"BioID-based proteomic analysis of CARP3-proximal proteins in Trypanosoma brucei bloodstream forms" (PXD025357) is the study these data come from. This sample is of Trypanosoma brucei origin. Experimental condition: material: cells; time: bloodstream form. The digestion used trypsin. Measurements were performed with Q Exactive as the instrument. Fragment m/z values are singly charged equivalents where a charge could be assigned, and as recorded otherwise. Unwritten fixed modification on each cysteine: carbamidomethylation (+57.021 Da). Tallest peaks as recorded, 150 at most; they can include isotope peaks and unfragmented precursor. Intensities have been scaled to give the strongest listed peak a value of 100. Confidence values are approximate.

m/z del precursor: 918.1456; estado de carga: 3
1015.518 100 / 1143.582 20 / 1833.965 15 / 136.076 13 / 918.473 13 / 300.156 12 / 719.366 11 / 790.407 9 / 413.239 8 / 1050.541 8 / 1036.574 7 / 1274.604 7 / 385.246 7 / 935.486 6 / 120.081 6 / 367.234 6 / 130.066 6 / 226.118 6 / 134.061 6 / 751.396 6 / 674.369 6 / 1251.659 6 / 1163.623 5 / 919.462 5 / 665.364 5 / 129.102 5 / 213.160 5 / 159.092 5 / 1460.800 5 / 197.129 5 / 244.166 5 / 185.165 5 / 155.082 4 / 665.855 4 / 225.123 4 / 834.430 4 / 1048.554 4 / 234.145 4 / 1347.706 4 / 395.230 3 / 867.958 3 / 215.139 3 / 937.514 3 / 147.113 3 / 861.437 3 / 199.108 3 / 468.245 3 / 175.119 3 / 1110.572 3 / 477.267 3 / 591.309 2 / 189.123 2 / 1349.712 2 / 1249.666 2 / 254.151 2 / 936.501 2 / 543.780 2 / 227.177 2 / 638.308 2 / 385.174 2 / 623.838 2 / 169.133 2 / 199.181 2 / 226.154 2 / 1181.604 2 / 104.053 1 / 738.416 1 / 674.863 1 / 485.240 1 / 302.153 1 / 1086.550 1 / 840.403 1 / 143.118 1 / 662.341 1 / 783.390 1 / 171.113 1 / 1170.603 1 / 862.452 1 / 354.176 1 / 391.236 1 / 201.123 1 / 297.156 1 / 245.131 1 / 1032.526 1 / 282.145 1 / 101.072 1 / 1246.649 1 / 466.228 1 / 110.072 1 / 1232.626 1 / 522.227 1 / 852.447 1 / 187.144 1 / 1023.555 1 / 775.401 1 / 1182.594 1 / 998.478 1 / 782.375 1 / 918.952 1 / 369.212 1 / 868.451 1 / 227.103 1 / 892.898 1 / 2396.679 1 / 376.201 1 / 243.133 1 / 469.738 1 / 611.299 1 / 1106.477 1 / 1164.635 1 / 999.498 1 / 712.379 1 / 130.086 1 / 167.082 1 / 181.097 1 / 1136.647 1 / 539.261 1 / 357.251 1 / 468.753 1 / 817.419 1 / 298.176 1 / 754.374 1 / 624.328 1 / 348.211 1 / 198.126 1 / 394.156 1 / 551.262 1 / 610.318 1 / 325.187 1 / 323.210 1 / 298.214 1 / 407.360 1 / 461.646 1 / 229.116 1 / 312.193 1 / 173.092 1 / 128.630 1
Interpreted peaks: 147.113 y1; 234.145 y2; 477.267 y5; 591.309 y6; 662.341 y7; 719.366 y8; 790.407 y9; 861.437 y10; 1015.518 y12; 1086.550 y13; 543.780 y13++; 1143.582 y14; 1274.604 y15; 1170.603 y26++; 243.133 b2; 300.156 b3; 413.239 b4; 783.390 b8; 840.403 b9; 1050.541 b11; 1163.623 b12; 129.102 y1-H2O; 130.086 y1-NH3; 998.478 y12-NH3; 1048.554 y24-H2O++; 225.123 b2-H2O; 282.145 b3-H2O; 395.230 b4-H2O; 1032.526 b11-H2O; 1246.649 b13-H2O; 1347.706 b14-H2O; 1460.800 b15-H2O; 215.139 a2; 385.246 a4; 143.118 int. LG-CO; 155.082 int. GP; 171.113 int. LG; 199.108 int. PE-CO; 199.181 int. IL-CO; 226.118 int. GAP; 227.103 int. PE; 227.177 int. IL; 245.131 int. IM; 297.156 int. APGA; 302.153 int. IMG; 354.176 int. PGAAG; 104.053 Imm-M; 1164.635 b12 M+1
Best hit: ELGLPEGSGPILTTIMGAPGAAGANSGVSK
Est. probability: 0.99
Close rivals: n/a
Modifications: none | Elemental formula: C118H198N32O41S | Mass error: +1.3 ppm | Matched intensity: 56% | Bonds covered: 19 of 29 | Source protein: C-CAP/cofactor C-like domain-containing protein (Tb10.61.2870, Q388J8) | Species: Trypanosoma brucei